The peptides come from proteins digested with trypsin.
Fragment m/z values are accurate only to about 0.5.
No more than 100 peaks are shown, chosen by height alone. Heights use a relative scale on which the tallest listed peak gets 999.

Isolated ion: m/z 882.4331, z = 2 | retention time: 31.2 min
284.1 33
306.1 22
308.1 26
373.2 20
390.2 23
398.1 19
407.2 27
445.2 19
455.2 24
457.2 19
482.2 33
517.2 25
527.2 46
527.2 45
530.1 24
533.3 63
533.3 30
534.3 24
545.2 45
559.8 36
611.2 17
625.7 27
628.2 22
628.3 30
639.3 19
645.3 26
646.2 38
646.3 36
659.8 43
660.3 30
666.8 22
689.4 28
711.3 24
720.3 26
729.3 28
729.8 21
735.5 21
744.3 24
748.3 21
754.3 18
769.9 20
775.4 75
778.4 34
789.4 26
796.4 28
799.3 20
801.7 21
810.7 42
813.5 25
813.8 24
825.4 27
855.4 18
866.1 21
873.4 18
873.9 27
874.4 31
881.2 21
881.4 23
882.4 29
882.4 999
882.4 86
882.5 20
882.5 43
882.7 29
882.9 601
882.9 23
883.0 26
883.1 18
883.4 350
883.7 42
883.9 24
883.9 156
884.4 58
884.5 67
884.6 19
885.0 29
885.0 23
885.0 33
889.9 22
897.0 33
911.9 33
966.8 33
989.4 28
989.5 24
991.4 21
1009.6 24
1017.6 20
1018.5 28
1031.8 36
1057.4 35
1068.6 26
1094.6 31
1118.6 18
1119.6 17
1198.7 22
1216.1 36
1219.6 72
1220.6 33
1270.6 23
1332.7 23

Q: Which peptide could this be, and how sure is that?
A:
- DGDGSITTK(+114.04)EIGAVMR - 99%

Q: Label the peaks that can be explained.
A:
y2 306.1
y5 533.3
y6 646.3
y7 775.4
y8 1017.6
y9 1118.6
y10 1219.6
y11 1332.7
y11^2 666.8
y14^2 796.4
b6 545.2
b7 646.2
b9 989.4
b6-H2O 527.2
b7-H2O 628.2
parent-H2O^2 873.4
y10 isotope 1220.6